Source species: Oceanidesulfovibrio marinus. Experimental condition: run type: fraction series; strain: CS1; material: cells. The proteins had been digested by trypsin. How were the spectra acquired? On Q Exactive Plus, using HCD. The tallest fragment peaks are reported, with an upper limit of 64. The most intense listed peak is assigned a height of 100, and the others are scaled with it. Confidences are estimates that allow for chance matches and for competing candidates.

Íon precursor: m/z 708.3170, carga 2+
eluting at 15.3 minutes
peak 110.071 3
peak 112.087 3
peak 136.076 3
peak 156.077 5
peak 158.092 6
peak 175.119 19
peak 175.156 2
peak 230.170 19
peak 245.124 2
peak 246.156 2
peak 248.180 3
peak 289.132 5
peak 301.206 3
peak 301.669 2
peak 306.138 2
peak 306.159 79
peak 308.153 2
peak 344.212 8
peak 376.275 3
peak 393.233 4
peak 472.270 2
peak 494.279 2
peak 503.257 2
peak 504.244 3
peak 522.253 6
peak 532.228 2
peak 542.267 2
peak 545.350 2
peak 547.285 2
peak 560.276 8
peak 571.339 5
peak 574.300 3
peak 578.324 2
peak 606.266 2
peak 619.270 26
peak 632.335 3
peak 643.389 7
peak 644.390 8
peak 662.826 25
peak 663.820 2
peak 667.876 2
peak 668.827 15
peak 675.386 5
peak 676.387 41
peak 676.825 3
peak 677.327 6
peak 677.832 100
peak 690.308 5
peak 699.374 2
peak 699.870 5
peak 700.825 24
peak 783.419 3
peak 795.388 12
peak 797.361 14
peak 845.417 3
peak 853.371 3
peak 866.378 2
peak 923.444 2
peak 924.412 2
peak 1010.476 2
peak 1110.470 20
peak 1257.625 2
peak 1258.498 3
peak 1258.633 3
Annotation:
112.087	immonium R-NH3
136.076	immonium Y
158.092	y1-NH3
175.119	y1
230.170	cleaved tag
289.132	y2-NH3
306.159	y2
344.212	b1
504.244	b2
619.270	b3
690.308	b4
797.361	y7
853.371	b5
924.412	b6
1110.470	b8
Sequence: (tmt)-NC(cam)N(deam)AYAADMR (prob. 0.99)
Mods: a TMT 6/10/11-plex tag on the N-terminus, carbamidomethylation on C2 and deamidation on N3 | Formula: C54[13C]4H91N16[15N]O20S2 | Calculated mass: 1414.6172 Da | Backbone bonds with an ion: 8 of 9 | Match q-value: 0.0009 | Stretches of unproven order: A7-D8